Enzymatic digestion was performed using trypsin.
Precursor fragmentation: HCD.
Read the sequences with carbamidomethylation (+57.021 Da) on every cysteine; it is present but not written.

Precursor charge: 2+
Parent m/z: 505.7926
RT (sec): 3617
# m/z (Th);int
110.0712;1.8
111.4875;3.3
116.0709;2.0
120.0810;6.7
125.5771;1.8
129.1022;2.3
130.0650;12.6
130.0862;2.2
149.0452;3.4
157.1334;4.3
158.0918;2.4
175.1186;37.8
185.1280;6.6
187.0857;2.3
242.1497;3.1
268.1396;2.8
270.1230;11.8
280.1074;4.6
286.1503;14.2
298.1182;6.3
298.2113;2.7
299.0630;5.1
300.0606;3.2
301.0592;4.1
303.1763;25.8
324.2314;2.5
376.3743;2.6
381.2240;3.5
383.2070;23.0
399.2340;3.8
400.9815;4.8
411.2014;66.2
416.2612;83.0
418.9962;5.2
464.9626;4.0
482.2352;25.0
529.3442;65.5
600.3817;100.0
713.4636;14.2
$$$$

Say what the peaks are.
600.3817 (y5), 416.2612 (y3), 411.2014 (b3), 529.3442 (y4), 175.1186 (y1), 303.1763 (y2), 482.2352 (b4), 383.2070 (a3), 713.4636 (y6), 286.1503 (y2-NH3), 270.1230 (a2), 185.1280 (internal IA), 298.1182 (b2), 280.1074 (b2-H2O), 157.1334 (internal IA-CO), 399.2340 (y3-NH3), 242.1497 (internal LQ), 298.2113 (internal IAL), 158.0918 (y1-NH3)

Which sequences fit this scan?
[-17.0265]-QWIALLQR
ID confidence: firm, 99%

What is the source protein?
E3 ubiquitin-protein ligase RNF130 (RNF130, Q86XS8), residues 103 to 110.